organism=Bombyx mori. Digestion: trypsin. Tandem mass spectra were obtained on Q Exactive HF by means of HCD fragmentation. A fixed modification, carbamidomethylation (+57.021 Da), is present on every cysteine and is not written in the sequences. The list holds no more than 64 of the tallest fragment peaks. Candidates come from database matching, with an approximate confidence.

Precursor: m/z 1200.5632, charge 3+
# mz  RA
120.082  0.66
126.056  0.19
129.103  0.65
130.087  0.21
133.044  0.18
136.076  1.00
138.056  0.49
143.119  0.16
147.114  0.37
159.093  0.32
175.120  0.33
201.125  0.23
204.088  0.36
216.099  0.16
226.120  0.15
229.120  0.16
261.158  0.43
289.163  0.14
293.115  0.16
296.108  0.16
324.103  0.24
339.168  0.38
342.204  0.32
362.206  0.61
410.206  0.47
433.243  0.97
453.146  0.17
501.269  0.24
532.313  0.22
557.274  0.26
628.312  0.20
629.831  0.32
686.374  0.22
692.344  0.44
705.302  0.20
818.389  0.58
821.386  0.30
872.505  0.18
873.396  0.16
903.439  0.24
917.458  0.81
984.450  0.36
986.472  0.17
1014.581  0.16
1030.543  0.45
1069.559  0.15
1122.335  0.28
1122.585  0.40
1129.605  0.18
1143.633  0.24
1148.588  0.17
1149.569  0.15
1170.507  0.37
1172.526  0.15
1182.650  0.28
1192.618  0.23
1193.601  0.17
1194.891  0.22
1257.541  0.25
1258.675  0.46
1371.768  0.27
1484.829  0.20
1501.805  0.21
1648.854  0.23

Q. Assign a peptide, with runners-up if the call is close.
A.
1. TFHDFGIVILDILYCYEENSGEYECVATNK, probability 0.99

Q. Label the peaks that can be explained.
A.
147.114 → y1
261.158 → y2
362.206 → y3
433.243 → y4
532.313 → y5
692.344 → y6
821.386 → y7
984.450 → y8
1170.507 → y10
1257.541 → y11
705.302 → b6
818.389 → b7
917.458 → b8
1030.543 → b9
1143.633 → b10
629.831 → b11++
686.374 → b12++
1484.829 → b13
129.103 → y1-H2O
130.087 → y1-NH3
1194.891 → precursor-NH3+++
201.125 → internal-LD-CO
216.099 → internal-TN
229.120 → internal-LD
293.115 → internal-YE
296.108 → internal-YC-CO
324.103 → internal-YC
342.204 → internal-ILD
453.146 → internal-CYE
120.082 → immonium F
133.044 → immonium C(cam)
136.076 → immonium Y

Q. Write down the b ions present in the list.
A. b6, b7, b8, b9, b10, b11, b12 and b13.

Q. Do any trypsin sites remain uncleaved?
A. None.